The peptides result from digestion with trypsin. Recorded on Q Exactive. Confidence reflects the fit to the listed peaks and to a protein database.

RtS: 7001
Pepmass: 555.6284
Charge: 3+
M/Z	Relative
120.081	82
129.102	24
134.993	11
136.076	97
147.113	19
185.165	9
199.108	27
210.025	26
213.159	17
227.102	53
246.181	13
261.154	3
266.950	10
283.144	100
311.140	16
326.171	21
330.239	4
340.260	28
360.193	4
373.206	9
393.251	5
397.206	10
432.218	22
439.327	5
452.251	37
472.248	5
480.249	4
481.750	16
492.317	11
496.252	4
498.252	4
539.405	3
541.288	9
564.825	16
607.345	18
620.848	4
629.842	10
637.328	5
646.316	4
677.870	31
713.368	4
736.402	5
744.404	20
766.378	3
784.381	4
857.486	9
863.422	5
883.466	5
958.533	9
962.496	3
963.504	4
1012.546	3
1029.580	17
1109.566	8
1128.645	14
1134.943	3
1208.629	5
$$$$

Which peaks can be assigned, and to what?
y1 +K (147.113); y2 +V (246.181); y3 +F (393.251); y4 +V (492.317); y5 +D (607.345); y6 +H (744.404); y7 +L (857.486); y8 +T (958.533); y9 +A (1029.580); y10 +V (1128.645); y10++ (564.825); y12++ +PE (677.870); y12+++ (452.251); b2 +FY (311.140); y1-H2O (129.102); y9-NH3 (1012.546); a2 (283.144); internal PE-CO (199.108); internal PE (227.102); internal PEV (326.171); internal PEVA (397.206); internal PEVAT (498.252); imm(F) (120.081); imm(Y) (136.076)

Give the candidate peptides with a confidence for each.
1) FYPEVATLHDVFVK (prob. 99%)